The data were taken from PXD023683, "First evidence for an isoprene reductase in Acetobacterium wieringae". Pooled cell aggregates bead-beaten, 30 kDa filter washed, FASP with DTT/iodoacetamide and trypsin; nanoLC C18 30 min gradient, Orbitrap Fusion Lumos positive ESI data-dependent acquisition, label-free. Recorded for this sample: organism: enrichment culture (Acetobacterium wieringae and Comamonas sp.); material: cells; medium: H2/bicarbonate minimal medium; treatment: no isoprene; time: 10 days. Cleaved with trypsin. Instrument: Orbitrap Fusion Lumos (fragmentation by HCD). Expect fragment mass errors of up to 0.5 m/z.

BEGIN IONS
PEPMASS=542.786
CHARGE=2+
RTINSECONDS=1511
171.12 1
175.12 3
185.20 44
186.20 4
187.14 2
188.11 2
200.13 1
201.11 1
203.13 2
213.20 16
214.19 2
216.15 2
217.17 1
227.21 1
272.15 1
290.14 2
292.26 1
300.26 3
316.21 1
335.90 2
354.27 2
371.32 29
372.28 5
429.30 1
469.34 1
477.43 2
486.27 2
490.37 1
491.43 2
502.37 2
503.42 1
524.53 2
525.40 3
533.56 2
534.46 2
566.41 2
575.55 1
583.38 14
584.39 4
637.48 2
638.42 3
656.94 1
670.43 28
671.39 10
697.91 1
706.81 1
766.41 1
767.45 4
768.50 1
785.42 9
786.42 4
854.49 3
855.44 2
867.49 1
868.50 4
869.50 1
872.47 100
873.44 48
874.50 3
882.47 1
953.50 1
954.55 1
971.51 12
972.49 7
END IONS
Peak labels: [(175.12, "y1"), (185.20, "a2"), (213.20, "b2"), (300.26, "b3"), (371.32, "y3"), (372.28, "y3 isotope"), (477.43, "y9-H2O++"), (583.38, "y5"), (584.39, "y5 isotope"), (670.43, "y6"), (671.39, "y6 isotope"), (767.45, "y7-H2O"), (768.50, "y7-H2O isotope"), (785.42, "y7"), (786.42, "y7 isotope"), (854.49, "y8-H2O"), (872.47, "y8"), (873.44, "y8 isotope"), (971.51, "y9"), (972.49, "y9 isotope")]
Candidates, best first:
1) IVSDSPDPVR (99%)
Modifications: none | Elemental formula: C46H77N13O17 | Calculated mass: 1083.5560 Da | Share of listed intensity explained: 82% | Cleavages seen: 7 of 9 | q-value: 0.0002 | Order not fixed by the main ion series: P6-D7, P8-V9